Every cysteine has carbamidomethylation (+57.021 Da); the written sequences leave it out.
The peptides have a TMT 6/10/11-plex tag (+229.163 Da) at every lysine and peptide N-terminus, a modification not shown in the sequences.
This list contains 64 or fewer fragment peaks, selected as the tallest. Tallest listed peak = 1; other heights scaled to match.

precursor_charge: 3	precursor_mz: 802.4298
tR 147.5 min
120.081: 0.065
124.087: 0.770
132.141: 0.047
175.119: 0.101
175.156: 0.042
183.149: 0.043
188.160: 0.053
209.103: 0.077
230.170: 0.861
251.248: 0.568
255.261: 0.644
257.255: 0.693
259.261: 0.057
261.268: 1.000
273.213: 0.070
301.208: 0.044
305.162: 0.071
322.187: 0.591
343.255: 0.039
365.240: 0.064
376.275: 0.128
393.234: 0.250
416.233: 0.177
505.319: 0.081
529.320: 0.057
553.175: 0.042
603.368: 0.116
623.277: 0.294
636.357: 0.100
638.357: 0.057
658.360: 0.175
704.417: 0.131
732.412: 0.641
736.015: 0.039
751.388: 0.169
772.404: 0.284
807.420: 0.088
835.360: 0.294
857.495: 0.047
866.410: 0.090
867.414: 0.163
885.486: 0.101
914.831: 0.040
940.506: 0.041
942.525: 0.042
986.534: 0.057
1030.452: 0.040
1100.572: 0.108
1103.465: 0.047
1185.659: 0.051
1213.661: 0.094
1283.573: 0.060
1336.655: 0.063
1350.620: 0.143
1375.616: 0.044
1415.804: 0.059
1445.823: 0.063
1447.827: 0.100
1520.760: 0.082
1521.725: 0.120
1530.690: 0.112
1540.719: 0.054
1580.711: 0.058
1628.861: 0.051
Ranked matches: {"ADLENITNLKPDGEDFR": "99%"}
Calculated monoisotopic mass: 2404.2640 Da; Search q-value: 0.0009; Species: Mytilus galloprovincialis; Neutral mass: 2404.268 Da; Residues whose order the peaks leave open: P11-D12, G13-D15
What each peak is: {"F immonium": 120.081, "y1": 175.119, "cleaved tag": 230.170, "a1": 273.213, "b1": 301.208, "y2-NH3": 305.162, "y2": 322.187, "b2": 416.233, "b3": 529.320, "y5": 623.277, "b4": 658.360, "b5": 772.404, "y7": 835.360, "a6": 857.495, "b6": 885.486, "b7": 986.534, "b8": 1100.572, "a9": 1185.659, "b9": 1213.661}

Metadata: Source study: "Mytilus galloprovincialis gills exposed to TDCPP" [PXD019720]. Sample from Mytilus galloprovincialis. Conditions of this sample: run type: fraction series; material: gills; mixed conditions: control, solvent control (acetone) and TDCPP 10 µg/L at 7 and 28 days; extract: high pH reversed-phase peptide fraction; fraction: fraction 4. Proteins were cut into peptides with trypsin. Instrument used: LTQ Orbitrap Elite.